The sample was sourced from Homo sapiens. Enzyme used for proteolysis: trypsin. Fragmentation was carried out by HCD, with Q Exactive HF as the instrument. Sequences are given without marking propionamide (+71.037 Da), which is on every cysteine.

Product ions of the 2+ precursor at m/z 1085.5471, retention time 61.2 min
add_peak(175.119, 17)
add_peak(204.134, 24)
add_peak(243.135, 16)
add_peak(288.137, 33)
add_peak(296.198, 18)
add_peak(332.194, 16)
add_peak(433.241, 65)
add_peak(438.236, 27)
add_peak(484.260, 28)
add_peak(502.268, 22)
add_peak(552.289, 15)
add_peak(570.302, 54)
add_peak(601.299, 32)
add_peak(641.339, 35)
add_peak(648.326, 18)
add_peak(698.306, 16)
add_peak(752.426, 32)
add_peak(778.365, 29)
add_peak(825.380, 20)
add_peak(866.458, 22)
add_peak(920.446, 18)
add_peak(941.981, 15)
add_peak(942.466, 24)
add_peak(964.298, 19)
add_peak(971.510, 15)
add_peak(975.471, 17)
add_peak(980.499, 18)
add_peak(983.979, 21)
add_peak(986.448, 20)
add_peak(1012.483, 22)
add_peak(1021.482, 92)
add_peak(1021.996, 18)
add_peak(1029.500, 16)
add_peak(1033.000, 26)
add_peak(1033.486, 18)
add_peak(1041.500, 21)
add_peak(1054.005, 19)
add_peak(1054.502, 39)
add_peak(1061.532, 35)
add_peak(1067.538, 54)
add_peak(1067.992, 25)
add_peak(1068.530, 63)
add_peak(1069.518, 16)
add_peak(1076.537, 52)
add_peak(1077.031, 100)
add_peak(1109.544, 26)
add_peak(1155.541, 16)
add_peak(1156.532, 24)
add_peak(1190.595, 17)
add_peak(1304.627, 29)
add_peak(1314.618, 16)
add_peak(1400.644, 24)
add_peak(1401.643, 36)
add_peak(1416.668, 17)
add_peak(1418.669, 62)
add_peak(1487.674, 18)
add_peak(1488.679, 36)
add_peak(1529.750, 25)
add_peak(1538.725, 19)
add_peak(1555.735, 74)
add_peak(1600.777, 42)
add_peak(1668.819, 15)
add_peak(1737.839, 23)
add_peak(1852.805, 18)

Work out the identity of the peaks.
[(204.134, "y2"), (288.137, "b2"), (332.194, "y3"), (433.241, "y4"), (484.260, "b4-H2O"), (502.268, "b4"), (552.289, "y5-H2O"), (570.302, "y5"), (641.339, "y6"), (752.426, "b6"), (778.365, "y14 2+"), (866.458, "b7"), (941.981, "y17 2+"), (975.471, "b17-NH3 2+"), (980.499, "b8"), (983.979, "b17 2+"), (1012.483, "b18 2+"), (1061.532, "y10"), (1076.537, "prec-H2O 2+"), (1077.031, "prec-NH3 2+"), (1109.544, "b9"), (1190.595, "y11"), (1304.627, "y12"), (1400.644, "y13-H2O"), (1401.643, "y13-NH3"), (1416.668, "b12"), (1418.669, "y13"), (1529.750, "b13"), (1538.725, "y14-NH3"), (1555.735, "y14"), (1600.777, "b14"), (1668.819, "y15"), (1737.839, "b15")]

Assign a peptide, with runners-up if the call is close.
LCLTLHNNEGSYLAHTQGK
Probability correct: 0.99
Next best: none found

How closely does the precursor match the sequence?
The deviation from the calculated m/z of 1085.5391 is +7.4 ppm.

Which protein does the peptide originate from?
Splicing factor 3A subunit 2 (SF3A2, Q15428), residues 58 to 76.

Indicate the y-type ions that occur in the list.
y2, y3, y4, y5, y6, y10, y11, y12, y13, y14, y15 and y17.